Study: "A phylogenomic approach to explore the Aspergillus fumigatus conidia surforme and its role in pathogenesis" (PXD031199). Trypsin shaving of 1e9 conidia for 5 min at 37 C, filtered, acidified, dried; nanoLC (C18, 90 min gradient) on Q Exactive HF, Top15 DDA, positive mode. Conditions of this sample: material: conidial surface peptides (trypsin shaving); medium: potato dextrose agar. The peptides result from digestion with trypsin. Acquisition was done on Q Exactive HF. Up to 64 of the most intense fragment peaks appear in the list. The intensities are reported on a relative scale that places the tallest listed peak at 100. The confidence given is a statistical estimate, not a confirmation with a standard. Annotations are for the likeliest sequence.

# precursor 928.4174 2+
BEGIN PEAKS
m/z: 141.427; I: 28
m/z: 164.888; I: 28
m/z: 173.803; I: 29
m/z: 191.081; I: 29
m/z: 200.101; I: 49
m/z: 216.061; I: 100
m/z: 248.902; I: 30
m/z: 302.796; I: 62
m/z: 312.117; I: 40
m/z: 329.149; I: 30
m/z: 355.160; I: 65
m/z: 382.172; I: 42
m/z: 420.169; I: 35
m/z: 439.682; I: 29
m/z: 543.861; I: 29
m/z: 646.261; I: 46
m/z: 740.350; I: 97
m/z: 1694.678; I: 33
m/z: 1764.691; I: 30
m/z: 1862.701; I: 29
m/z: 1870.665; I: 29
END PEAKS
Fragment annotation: 420.169 -> y4+, 646.261 -> y6+, 200.101 -> b2+, 329.149 -> b3+, 312.117 -> b3-NH3+, 382.172 -> b4-H2O+, 355.160 -> internal-QEP
Proposed sequence: QAEAAPKQEQEPEQGSE
Certainty: good, 90%
Could also be: none found
Modifications: none | Precursor error: -1.6 ppm | Protein: Uncharacterized protein (NFIA_011830, A1D251) | Location: 196-212